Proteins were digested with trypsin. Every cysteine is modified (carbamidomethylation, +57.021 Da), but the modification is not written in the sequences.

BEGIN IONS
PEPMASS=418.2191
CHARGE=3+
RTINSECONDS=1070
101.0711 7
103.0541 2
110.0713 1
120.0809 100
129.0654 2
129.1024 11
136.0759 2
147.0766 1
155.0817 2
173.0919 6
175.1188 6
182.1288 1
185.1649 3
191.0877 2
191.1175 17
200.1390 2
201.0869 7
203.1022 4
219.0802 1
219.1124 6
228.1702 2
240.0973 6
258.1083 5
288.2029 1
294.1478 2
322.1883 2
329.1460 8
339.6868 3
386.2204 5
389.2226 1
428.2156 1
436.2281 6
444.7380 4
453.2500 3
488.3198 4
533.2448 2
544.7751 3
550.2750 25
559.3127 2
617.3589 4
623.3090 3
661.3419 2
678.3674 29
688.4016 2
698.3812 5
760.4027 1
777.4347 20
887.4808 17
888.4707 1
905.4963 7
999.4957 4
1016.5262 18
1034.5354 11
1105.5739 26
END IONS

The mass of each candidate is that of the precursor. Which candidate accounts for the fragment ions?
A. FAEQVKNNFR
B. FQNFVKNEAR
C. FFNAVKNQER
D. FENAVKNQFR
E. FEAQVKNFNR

A. Ion types: b and y; matched: 13 for A, 2 for B, 2 for C, 3 for D and 10 for E.

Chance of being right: 99%
Marked peaks: [(101.07, "Q immonium"), (120.08, "F immonium"), (173.09, "internal AE-CO"), (175.12, "y1"), (191.12, "a2"), (201.09, "internal AE"), (219.11, "b2"), (228.17, "internal VK"), (240.10, "internal EQ-H2O"), (258.11, "internal EQ"), (322.19, "y2"), (329.15, "internal AEQ"), (339.69, "y5 2+"), (389.22, "y6 2+"), (428.22, "internal AEQV"), (436.23, "y3"), (444.74, "y7-NH3 2+"), (453.25, "y7 2+"), (533.24, "y4-NH3"), (544.78, "y9-NH3 2+"), (550.28, "y4"), (661.34, "y5-NH3"), (678.37, "y5"), (760.40, "y6-NH3"), (777.43, "y6"), (888.47, "y7-NH3"), (905.50, "y7"), (1016.53, "y8-H2O"), (1034.54, "y8"), (1105.57, "y9")]